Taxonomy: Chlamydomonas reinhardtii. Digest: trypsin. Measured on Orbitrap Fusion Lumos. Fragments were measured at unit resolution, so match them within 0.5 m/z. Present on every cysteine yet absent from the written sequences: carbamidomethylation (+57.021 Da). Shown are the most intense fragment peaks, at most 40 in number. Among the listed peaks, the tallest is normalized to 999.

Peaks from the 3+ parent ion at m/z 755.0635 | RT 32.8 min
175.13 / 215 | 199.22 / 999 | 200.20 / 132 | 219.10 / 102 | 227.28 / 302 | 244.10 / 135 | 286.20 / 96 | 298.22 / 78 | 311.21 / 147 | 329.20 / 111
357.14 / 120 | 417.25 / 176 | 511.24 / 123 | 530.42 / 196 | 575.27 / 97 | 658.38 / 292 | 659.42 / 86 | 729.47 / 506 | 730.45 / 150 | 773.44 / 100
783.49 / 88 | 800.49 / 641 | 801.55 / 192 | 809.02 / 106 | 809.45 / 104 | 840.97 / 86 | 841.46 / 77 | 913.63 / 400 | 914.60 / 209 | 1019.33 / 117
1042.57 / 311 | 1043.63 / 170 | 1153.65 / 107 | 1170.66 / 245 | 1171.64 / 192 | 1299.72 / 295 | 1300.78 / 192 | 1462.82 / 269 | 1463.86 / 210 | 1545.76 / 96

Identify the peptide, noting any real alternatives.
LIADGLAM(ox)YEQELAAQINKR (confident, 99%)

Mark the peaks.
175.13: y1 | 417.25: y3 | 530.42: y4 | 658.38: y5 | 729.47: y6 | 800.49: y7 | 913.63: y8 | 1042.57: y9 | 1170.66: y10 | 1299.72: y11 | 1462.82: y12 | 840.97: y14^2+ | 1019.33: y18^2+ | 227.28: b2 | 298.22: b3 | 286.20: y2-NH3 | 1153.65: y10-NH3 | 199.22: a2 | 773.44: a8 | 783.49: y7-NH3 or b8-H2O | 659.42: y5 isotope | 730.45: y6 isotope | 801.55: y7 isotope | 914.60: y8 isotope | 1043.63: y9 isotope | 1171.64: y10 isotope | 1300.78: y11 isotope | 1463.86: y12 isotope